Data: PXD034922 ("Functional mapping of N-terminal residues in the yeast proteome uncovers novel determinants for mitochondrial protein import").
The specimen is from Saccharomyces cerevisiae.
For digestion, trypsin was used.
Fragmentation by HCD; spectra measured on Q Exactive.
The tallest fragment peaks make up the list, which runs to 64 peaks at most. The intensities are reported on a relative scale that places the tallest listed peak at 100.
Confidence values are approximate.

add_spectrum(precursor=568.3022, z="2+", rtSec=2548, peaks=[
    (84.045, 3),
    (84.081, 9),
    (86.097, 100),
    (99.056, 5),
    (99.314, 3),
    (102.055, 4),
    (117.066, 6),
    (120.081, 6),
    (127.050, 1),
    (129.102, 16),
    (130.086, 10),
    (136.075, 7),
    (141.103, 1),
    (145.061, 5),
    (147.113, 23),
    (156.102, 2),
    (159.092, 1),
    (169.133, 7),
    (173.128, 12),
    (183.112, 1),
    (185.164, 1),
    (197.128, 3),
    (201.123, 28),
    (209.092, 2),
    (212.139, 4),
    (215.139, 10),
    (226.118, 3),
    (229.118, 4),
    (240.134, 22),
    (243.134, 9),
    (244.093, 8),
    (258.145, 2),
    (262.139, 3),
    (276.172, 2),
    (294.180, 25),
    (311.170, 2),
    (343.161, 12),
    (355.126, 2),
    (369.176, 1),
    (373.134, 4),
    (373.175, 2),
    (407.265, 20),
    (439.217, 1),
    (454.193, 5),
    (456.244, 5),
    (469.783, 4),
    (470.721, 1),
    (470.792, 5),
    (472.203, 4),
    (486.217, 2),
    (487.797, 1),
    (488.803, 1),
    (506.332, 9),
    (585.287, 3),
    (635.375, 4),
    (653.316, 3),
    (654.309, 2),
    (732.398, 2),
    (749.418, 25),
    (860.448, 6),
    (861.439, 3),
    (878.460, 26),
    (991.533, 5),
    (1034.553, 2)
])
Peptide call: GSLENEVLFK (prob. 0.99)
Elemental formula: C51H82N12O17 | Precursor mass error: -2.0 ppm | Bonds covered: 8 of 9 | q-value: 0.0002 | From protein: DNA-directed RNA polymerase I subunit RPA190 (RPA190, P10964) | Neutral mass: 1134.590 Da | Order not shown by the fragments: G1-S2
Assigned peaks:
ion	m/z
y1	147.113
y2	294.180
y3	407.265
y4	506.332
y5	635.375
y6	749.418
y7	878.460
b2	145.061
b3	258.145
y1-18	129.102
y1-17	130.086
y2-18	276.172
y6-17	732.398
y7-18	860.448
y7-17	861.439
b2-18	127.050
b3-18	240.134
b4-18	369.176
a2	117.066
int(SL-28)	173.128
int(SL-18)	183.112
int(SL)	201.123
int(LE-28)	215.139
int(EV)	229.118
int(LE)	243.134
int(EN)	244.093
int(NEV)	343.161
int(ENE-18)	355.126
int(ENE)	373.134
int(NEVL)	456.244
int(ENEV)	472.203
int(LENE)	486.217
Imm-E-18	84.045
Imm-K-17	84.081
Imm-L/I	86.097
Imm-E	102.055
Imm-F	120.081